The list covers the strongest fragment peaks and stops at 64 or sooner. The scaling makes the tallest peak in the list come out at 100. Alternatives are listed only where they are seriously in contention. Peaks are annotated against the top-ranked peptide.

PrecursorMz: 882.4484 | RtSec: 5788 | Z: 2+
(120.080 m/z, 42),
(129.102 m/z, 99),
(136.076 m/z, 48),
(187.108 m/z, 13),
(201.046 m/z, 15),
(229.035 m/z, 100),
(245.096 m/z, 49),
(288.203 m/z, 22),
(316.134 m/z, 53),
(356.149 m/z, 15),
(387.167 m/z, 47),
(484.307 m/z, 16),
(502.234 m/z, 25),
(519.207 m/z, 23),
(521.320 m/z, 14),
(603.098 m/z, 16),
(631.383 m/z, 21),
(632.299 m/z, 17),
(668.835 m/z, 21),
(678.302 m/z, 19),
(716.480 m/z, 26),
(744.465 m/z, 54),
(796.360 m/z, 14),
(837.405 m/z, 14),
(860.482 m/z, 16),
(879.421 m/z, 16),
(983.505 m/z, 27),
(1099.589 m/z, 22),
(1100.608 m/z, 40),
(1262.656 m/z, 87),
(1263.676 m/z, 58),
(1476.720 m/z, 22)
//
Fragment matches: 120.080 [imm. F] | 136.076 [imm. Y] | 187.108 [y2] | 316.134 [internal-PM[+15.9949]A] | 387.167 [y4-H2O] | 484.307 [b4] | 502.234 [y5] | 519.207 [internal-PEEY] | 631.383 [b5] | 744.465 [b6] | 1099.589 [b9] | 1262.656 [b10]
ID: KLELFLPEEYPM[+15.9949]AAP
Confidence: 0.90
PTMs: oxidation on M12 | Molecular formula: C83H126N16O24S | Calculated mass: 1762.8852 Da | Error: -1.7 ppm | Explained intensity: 42% | Bonds covered: 6 of 14 | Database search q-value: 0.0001 | Protein's organism: Homo sapiens | Residues whose order the peaks leave open: K1-L4, P7-E9, P11-A13, A14-P15

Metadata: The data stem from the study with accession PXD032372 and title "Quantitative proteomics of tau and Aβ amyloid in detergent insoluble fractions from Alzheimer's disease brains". Source species: Homo sapiens. Recorded for this sample: material: frontal cortex; clinical group: Alzheimer's disease. Cleavage enzyme: Lys-N. Fragmentation was carried out by HCD, with Orbitrap Eclipse as the instrument.